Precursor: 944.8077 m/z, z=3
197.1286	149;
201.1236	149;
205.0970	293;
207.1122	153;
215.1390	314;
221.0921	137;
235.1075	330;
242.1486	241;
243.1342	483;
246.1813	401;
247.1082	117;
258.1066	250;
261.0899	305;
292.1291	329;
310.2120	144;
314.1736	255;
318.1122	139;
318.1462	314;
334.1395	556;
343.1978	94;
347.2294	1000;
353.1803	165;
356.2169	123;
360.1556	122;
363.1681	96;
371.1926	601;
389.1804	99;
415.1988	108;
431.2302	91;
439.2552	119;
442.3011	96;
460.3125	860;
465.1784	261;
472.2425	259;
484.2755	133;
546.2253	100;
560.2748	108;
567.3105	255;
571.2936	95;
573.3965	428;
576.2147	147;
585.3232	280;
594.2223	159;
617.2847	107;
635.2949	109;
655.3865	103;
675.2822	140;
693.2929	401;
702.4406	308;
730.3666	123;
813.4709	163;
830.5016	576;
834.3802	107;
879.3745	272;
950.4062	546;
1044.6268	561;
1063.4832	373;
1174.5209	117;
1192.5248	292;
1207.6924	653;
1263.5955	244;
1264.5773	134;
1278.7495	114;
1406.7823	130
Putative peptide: FGEMEVWALEAYGAAYTLQEILTVK
Posterior probability: 0.99
Mods: none | Error: -2.8 ppm | Bond coverage: 18 of 24 | Measured neutral mass: 2831.401 Da | Order taken from the database: F1-G2, A11-Y12, G13-A15, T17-L18, V24-K25
Fragment ions: 197.1286: int. TL-H2O; 201.1236: int. TV; 205.0970: b2; 207.1122: int. AY-CO; 215.1390: int. TL; 221.0921: int. YG; 235.1075: int. AY; 242.1486: int. LQ; 243.1342: int. LE; 246.1813: y2; 258.1066: int. QE; 261.0899: int. EM; 292.1291: int. AYG; 314.1736: int. ALE; 318.1122: int. GEM; 334.1395: b3; 343.1978: int. TLQ; 347.2294: y3; 353.1803: int. LQE-H2O; 356.2169: int. EIL; 360.1556: int. MEV; 363.1681: int. AYGA; 371.1926: int. LQE; 415.1988: int. EVW; 442.3011: y4-H2O; 460.3125: y4; 465.1784: b4; 472.2425: int. TLQE; 484.2755: int. LQEI; 573.3965: y5; 576.2147: b5-H2O; 594.2223: b5; 675.2822: b6-H2O; 693.2929: b6; 702.4406: y6; 813.4709: y7-NH3; 830.5016: y7; 879.3745: b7; 950.4062: b8; 1044.6268: y9; 1063.4832: b9; 1174.5209: b10-H2O; 1192.5248: b10; 1207.6924: y10; 1406.7823: y13

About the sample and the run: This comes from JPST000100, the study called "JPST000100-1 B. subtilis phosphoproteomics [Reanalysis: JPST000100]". This one is from Bacillus subtilis. Recorded for this sample: extract: phosphopeptide enrichment. Proteins were proteolysed with trypsin. Instrument used: TripleTOF 5600.